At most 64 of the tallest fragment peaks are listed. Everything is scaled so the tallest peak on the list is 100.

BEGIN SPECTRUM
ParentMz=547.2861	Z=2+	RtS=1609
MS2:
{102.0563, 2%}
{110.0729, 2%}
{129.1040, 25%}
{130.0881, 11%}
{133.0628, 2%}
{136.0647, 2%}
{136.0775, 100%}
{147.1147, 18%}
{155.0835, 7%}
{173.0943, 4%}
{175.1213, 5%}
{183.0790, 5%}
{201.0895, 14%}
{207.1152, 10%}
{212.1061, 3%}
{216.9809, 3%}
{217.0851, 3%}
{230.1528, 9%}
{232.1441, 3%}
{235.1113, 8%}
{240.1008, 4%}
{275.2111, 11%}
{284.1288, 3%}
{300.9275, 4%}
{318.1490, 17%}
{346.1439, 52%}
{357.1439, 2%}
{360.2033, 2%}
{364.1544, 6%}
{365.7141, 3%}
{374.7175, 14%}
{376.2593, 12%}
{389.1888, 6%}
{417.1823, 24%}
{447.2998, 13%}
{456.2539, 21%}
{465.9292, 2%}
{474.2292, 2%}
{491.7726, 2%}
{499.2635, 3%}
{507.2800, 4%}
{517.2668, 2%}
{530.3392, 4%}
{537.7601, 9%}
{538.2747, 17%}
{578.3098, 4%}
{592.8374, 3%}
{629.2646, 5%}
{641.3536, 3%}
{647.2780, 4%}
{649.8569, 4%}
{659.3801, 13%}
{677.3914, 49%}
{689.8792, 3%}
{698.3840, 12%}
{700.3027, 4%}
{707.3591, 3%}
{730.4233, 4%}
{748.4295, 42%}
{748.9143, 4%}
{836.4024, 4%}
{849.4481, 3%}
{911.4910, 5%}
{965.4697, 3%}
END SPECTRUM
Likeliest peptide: [-17.0265]-QAYAETATKK
Conf.: high, 99%
Modified residues: cyclisation to pyroglutamate on the N-terminus | Elemental formula: C48H76N12O17 | Calculated mass: 1092.5451 Da | Cleavages seen: 8 of 9 | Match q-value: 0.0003 | Stretches of unproven order: E5-T6
Peak identities: 102.0563 imm. E, 129.1040 y_1-H2O, 130.0881 y_1-NH3, 136.0775 imm. Y, 147.1147 y_1, 155.0835 a_2, 173.0943 internal-TA, 183.0790 b_2, 201.0895 internal-AE, 207.1152 internal-AY-CO, 230.1528 internal-TK, 235.1113 internal-AY, 275.2111 y_2, 318.1490 a_3, 346.1439 b_3, 364.1544 internal-YAE, 365.7141 y_7-H2O 2+, 374.7175 y_7 2+, 376.2593 y_3, 389.1888 a_4, 417.1823 b_4, 447.2998 y_4, 456.2539 y_8 2+, 474.2292 b_9 2+, 491.7726 y_9 2+, 530.3392 y_5-H2O, 538.2747 precursor-H2O 2+, 629.2646 b_6-H2O, 647.2780 b_6, 659.3801 y_6-H2O, 677.3914 y_6, 700.3027 b_7-H2O, 730.4233 y_7-H2O, 748.4295 y_7, 911.4910 y_8
Probably mixed in: QQEEAFQGR/2 at m/z 546.76, with 175.1213 y_1, 232.1441 y_2, 360.2033 y_3, 578.3098 y_5, 707.3591 y_6, 836.4024 y_7

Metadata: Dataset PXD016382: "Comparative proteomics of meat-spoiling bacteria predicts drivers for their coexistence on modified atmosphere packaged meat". The sample: material: bacterial cells; medium: meat simulation medium; time: exponential growth phase. Proteolysis: trypsin. The instrument was Q Exactive HF-X, and the fragmentation method was HCD.